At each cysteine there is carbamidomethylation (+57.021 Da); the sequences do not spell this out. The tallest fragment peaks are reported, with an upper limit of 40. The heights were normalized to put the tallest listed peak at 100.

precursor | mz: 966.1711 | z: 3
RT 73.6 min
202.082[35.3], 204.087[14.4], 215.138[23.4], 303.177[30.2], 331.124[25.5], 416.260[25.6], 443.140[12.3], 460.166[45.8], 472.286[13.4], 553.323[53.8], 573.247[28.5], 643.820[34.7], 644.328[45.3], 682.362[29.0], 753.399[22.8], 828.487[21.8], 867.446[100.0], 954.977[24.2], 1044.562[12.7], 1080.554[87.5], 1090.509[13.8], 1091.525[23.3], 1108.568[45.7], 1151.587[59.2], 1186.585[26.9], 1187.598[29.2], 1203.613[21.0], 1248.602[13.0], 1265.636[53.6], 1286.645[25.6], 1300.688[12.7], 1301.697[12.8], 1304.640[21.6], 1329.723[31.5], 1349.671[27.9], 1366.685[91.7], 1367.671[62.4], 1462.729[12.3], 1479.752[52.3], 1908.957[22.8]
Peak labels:
202.082 b2
215.138 int LT
303.177 y2
331.124 b3
416.260 y3
443.140 b4-17
460.166 b4
553.323 y4
573.247 b5
643.820 b12-18^2+
682.362 y5
753.399 y6
867.446 y7
1080.554 y9
1090.509 b10
1151.587 y10
1186.585 b11-17
1187.598 b11-17 isotope
1203.613 b11
1248.602 y11-17
1265.636 y11
1286.645 b12-18
1304.640 b12
1349.671 y12-17
1366.685 y12
1462.729 y13-17
1479.752 y13
Top candidate: NSEEIFKNAGLTILTNANVNAEHIQR
Assignment confidence: very high
Mods: none
Chemical formula: C124H202N38O42
Monoisotopic mass: 2895.4839 Da
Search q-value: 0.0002

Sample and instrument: Origin (species): Dreissena polymorpha. Enzyme used for proteolysis: trypsin. Instrument = Q Exactive HF.